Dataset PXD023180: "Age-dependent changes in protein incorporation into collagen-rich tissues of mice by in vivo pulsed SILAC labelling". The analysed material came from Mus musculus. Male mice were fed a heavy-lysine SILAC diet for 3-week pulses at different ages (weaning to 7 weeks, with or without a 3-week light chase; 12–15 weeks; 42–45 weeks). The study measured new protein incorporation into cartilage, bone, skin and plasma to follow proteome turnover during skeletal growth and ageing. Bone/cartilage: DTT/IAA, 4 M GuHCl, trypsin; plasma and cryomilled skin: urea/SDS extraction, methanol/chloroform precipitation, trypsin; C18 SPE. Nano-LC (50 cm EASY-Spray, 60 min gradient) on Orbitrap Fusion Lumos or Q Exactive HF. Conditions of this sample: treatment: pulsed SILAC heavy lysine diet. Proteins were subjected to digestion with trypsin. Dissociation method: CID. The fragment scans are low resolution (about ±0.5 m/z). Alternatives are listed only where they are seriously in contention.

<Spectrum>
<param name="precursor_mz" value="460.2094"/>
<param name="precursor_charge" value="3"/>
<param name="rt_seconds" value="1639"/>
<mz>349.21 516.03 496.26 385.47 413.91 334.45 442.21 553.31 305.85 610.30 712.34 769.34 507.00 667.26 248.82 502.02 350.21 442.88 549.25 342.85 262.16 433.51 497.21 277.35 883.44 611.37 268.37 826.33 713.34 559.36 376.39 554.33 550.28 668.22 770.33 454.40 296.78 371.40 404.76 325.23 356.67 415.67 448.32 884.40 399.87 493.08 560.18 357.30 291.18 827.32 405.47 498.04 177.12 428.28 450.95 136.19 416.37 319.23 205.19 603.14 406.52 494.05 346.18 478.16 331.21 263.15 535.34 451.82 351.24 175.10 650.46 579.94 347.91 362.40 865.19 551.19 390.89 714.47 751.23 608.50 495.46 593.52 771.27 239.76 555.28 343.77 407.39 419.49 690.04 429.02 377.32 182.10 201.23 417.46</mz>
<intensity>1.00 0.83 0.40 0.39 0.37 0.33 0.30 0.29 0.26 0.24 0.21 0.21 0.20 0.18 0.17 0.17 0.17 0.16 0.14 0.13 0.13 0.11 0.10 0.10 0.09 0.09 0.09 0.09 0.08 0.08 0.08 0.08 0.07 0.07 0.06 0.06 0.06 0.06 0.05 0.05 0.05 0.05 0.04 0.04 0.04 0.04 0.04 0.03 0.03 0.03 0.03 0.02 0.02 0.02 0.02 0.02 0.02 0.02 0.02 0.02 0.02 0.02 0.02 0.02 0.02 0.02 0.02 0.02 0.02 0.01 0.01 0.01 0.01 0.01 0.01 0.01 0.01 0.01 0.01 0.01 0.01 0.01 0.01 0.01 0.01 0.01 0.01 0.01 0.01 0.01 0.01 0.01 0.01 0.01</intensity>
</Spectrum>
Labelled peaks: y(2) at 262.16, y(3) at 349.21, y(4) at 496.26, y(4)²⁺ at 248.82, y(5) at 553.31, y(5)²⁺ at 277.35, y(6) at 610.30, y(6)²⁺ at 305.85, y(7) at 667.26, y(7)²⁺ at 334.45, y(8)²⁺ at 415.67, y(10)²⁺ at 502.02, b(5) at 549.25, b(6) at 712.34, b(6)²⁺ at 356.67, b(7) at 769.34, b(7)²⁺ at 385.47, b(8) at 826.33, b(8)²⁺ at 413.91, b(9) at 883.44, b(9)²⁺ at 442.21, b(10)²⁺ at 516.03, b(11)²⁺ at 559.36, immonium Y at 136.19, y(3) M+1 at 350.21, y(4) M+1 at 497.21, y(5) M+1 at 554.33, y(6) M+1 at 611.37, y(7) M+1 at 668.22, b(6) M+1 at 713.34, b(7) M+1 at 770.33, b(8) M+1 at 827.32, b(9) M+1 at 884.40
Proposed sequence: RYGGDYGGGFSSR, 99%
Modified residues: none | Mass error: +0.1 ppm | Share of listed intensity explained: 77% | Bond coverage: 8 of 12 | Protein: Keratin, type II cytoskeletal 1b (Krt77, Q6IFZ6) | Taxon: Mus musculus | Observed mass: 1377.606 Da | Order taken from the database: R1-G3, G4-D5, S12-R13